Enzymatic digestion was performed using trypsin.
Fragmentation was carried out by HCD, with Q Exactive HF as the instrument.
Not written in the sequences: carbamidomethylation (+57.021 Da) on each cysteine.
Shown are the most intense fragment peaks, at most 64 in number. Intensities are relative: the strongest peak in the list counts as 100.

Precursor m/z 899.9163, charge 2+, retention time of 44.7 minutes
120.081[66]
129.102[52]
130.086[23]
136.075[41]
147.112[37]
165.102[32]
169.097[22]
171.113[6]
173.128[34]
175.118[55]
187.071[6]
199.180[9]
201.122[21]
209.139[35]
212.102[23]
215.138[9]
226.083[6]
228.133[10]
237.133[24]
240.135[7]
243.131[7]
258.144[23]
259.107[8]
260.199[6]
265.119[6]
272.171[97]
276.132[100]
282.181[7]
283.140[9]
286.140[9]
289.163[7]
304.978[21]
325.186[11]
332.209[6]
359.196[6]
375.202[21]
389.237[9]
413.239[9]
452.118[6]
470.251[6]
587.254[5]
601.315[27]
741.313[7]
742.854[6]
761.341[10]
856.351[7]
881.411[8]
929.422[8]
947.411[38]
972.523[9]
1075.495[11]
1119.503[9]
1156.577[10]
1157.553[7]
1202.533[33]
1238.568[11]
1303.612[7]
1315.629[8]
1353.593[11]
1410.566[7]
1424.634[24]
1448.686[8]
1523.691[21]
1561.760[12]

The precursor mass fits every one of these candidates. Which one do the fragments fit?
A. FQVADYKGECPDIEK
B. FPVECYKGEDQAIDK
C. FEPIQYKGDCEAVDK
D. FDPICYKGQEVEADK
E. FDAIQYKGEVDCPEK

Final answer: A, FQVADYKGECPDIEK.

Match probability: 99%
Explained peaks:
mz,ion
147.112,y1
389.237,y3
601.315,y5
761.341,y6
947.411,y8
1075.495,y9
1238.568,y10
1353.593,y11
1424.634,y12
276.132,b2
375.202,b3
1523.691,b13
129.102,y1-H2O
130.086,y1-NH3
258.144,y2-H2O
259.107,b2-NH3
171.113,internal VA
187.071,internal AD
215.138,internal IE-CO
228.133,internal QV
243.131,internal IE
286.140,internal VAD
120.081,imm(F)
136.075,imm(Y)